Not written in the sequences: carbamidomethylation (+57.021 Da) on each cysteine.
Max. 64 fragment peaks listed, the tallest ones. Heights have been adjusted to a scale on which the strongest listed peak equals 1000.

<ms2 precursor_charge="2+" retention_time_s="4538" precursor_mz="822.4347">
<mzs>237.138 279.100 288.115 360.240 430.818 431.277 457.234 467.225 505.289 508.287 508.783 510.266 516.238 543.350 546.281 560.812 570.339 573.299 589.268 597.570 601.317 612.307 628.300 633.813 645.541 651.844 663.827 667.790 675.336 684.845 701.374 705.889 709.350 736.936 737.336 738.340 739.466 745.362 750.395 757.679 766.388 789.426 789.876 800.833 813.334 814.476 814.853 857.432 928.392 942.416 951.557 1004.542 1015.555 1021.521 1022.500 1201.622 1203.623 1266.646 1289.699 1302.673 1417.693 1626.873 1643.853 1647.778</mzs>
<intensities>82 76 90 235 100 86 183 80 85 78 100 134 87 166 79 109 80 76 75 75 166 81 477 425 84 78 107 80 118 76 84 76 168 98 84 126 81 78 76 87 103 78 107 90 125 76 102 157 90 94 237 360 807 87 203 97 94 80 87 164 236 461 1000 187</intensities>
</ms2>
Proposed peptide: LLDTGEPDLM(ox)LAALR [0.90]
Modified residues: oxidation on M10; Molecular formula: C71H122N18O24S; Error: -3.1 ppm; Intensity explained: 21%; Bond coverage: 4 of 14; Protein match: Protein unc-45 homolog A (UNC45A, A0AAA9T3T4); Position in protein: 349-363; Stretches of unproven order: G5-E6, P7-R15
Peak identities: y9 (1015.555), y9-CH4SO (951.557), y13 (1417.693), y13++ (709.350), y11++ (601.317), y12 (1302.673), y11 (1201.622), y9++ (508.287), y12++ (651.844)

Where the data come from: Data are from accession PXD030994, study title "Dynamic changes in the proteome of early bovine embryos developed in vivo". Species sampled: Bos taurus. The enzyme used for digestion was trypsin. Source instrument: timsTOF Pro.